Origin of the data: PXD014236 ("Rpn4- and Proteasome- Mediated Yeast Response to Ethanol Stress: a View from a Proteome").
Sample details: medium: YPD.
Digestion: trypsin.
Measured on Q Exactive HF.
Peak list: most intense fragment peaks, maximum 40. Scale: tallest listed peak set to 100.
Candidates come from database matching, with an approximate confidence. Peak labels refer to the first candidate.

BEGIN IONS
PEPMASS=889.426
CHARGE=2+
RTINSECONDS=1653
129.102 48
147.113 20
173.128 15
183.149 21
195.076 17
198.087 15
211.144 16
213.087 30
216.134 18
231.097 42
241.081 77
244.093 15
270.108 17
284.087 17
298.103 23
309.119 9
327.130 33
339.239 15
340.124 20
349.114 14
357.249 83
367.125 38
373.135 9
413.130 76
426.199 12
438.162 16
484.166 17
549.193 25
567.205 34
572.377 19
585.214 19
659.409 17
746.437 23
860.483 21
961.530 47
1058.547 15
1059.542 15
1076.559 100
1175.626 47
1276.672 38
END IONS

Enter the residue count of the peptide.
Residues: 17.

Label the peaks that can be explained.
[(147.113, "y(1) +K"), (357.249, "y(3) +PL"), (572.377, "y(5) +SK"), (659.409, "y(6) +S"), (746.437, "y(7) +S"), (860.483, "y(8) +N"), (961.530, "y(9) +T"), (1076.559, "y(10) +D"), (1175.626, "y(11) +V"), (1276.672, "y(12) +T"), (129.102, "y(1)-H2O"), (339.239, "y(3)-H2O"), (1058.547, "y(10)-H2O"), (241.081, "b(2)-H2O"), (298.103, "b(3)-H2O"), (413.130, "b(4)-H2O"), (484.166, "b(5)-H2O"), (585.214, "b(6)-H2O"), (231.097, "a(2)"), (183.149, "int(PL-CO)"), (211.144, "int(PL)"), (216.134, "int(SK)"), (244.093, "int(GDA)"), (373.135, "int(EGDA)"), (1059.542, "y(10)-H2O+i")]

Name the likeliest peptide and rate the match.
1. EEGDATVDTNSSSKPLK | 0.99

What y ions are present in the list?
y1, y3, y5, y6, y7, y8, y9, y10, y11 and y12.